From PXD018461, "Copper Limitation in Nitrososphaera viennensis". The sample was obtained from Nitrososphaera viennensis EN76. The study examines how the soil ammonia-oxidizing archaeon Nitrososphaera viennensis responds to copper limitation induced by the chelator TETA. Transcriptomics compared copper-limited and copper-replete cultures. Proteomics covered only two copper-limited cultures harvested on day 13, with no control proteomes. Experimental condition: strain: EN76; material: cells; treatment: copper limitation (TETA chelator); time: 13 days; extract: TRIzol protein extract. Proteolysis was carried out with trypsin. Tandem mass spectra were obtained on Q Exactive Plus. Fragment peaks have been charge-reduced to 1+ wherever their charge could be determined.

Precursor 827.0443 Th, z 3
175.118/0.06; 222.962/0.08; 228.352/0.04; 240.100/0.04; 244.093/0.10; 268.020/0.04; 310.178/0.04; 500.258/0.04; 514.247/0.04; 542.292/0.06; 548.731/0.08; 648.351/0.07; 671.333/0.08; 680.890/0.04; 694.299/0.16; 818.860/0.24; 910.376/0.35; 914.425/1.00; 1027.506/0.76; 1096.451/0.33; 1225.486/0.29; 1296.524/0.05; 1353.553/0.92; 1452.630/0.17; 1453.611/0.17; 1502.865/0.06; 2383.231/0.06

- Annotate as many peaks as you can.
  310.18 -> y2, 694.30 -> y5, 910.38 -> y7, 1096.45 -> y8, 548.73 -> y8++, 1225.49 -> y9, 1296.52 -> y10, 1353.55 -> y11, 1452.63 -> y12, 542.29 -> b5, 671.33 -> b6, 914.43 -> b8, 1027.51 -> b9, 514.25 -> b9++, 244.09 -> NE internal

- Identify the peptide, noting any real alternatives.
  KANEVEQDIVGAEWSEHC(+57.02)SYK [firm]

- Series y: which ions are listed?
  y2, y5, y7, y8, y9, y10, y11 and y12.

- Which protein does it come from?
  Phosphoribosylformylglycinamidine synthase subunit PurL (purL, A0A060HNR8), residues 19 to 39.